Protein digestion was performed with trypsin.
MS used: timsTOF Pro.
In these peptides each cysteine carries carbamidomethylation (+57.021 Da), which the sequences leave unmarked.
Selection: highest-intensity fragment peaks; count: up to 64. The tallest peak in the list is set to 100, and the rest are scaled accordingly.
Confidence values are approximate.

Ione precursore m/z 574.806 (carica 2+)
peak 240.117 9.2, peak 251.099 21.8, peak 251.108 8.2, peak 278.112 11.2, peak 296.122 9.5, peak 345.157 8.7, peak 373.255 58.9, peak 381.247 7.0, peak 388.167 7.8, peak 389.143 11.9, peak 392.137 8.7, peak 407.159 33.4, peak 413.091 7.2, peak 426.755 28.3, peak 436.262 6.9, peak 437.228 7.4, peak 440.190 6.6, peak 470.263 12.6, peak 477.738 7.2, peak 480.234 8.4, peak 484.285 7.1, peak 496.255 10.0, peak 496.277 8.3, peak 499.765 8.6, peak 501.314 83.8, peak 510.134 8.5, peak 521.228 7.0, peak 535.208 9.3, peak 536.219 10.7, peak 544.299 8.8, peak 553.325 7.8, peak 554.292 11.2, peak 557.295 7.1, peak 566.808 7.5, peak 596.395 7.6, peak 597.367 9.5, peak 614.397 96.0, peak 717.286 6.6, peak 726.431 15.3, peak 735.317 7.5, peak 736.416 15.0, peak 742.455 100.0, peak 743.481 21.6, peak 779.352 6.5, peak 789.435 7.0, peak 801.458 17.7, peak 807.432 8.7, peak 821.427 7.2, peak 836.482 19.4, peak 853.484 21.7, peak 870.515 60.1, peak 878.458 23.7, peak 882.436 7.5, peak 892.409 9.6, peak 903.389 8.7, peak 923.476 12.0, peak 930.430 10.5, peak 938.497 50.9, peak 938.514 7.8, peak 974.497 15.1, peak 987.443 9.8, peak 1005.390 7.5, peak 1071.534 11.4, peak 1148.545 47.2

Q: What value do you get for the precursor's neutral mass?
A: First m/z − 1.00728, then × 2: 1147.597 Da.

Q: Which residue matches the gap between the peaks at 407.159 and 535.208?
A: Peak-to-peak difference 128.049; matches glutamine (Q), residue mass 128.059.

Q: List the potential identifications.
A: DYQQLQVVR, high, 99%

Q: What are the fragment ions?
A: 251.099 = a2, 373.255 = y3, 389.143 = b3-H2O, 407.159 = b3, 484.285 = y4-NH3, 501.314 = y4, 535.208 = b4, 597.367 = y5-NH3, 614.397 = y5, 742.455 = y6, 853.484 = y7-NH3, 870.515 = y7, 974.497 = b8